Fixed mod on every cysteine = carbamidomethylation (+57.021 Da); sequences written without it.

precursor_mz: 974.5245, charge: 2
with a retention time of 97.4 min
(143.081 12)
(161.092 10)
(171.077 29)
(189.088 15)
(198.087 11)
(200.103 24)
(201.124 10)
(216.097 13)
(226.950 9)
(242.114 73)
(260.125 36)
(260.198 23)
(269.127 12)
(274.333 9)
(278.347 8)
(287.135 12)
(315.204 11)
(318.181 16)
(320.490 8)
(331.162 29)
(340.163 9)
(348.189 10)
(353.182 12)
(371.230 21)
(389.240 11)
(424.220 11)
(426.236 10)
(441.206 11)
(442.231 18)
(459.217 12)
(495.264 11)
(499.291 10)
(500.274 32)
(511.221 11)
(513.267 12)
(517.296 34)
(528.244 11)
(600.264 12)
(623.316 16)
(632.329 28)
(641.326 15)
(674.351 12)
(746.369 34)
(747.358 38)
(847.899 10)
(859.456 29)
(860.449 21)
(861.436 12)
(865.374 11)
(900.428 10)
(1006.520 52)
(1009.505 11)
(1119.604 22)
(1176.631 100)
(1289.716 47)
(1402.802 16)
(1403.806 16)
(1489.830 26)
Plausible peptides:
#1 TSAAQSLIGLFLNDQELK, 0.99
Modified residues: none
Share of listed intensity explained: 74%
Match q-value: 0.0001
Neutral mass: 1947.034 Da
Residues the ladder does not order: T1-S2, L17-K18
Annotated peaks:
143.081	internal AA
161.092	a2
171.077	b2-H2O
189.088	b2
198.087	internal QS-H2O
200.103	internal AQ
201.124	internal SL
216.097	internal QS
242.114	b3-H2O
260.125	b3
260.198	y2
269.127	internal AQS-H2O
287.135	internal AQS
318.181	internal GLF
331.162	b4
371.230	y3-H2O
389.240	y3
441.206	b5-H2O
459.217	b5
499.291	y4-H2O
500.274	y4-NH3
517.296	y4
528.244	b6-H2O
632.329	y5
641.326	b7-H2O
746.369	y6
859.456	y7
1006.520	y8
1119.604	y9
1176.631	y10
1289.716	y11
1402.802	y12
1403.806	y12 iso1
1489.830	y13

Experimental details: Digestion enzyme: trypsin. The mass spectrometer used was Q Exactive, with HCD as the fragmentation method.